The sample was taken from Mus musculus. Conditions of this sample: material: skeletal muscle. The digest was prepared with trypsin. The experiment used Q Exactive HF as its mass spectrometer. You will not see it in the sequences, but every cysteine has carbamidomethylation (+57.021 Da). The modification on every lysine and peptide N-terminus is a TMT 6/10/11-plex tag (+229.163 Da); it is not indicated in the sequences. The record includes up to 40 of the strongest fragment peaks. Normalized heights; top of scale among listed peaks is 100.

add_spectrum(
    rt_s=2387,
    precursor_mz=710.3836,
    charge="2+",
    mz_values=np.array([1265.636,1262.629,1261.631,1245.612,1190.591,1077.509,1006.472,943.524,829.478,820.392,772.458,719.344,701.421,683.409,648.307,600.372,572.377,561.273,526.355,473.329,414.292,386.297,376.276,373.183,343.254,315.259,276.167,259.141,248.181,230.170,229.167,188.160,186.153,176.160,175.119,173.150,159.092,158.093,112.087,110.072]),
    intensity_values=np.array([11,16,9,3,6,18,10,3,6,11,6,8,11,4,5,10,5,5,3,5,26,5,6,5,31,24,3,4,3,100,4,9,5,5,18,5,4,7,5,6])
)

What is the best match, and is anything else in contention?
LAWTAGNSNTR [99%]

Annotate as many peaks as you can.
imm. R-NH3 = 112.087, y1-NH3 = 158.093, imm. W = 159.092, y1 = 175.119, intact tag = 230.170, y2-NH3 = 259.141, y2 = 276.167, a1 = 315.259, b1 = 343.254, y3-NH3 = 373.183, a2 = 386.297, b2 = 414.292, a3 = 572.377, b3 = 600.372, y6 = 648.307, b4-H2O = 683.409, b4 = 701.421, y7 = 719.344, b5 = 772.458, y8 = 820.392, b6 = 829.478, b7 = 943.524, y9 = 1006.472, y10 = 1077.509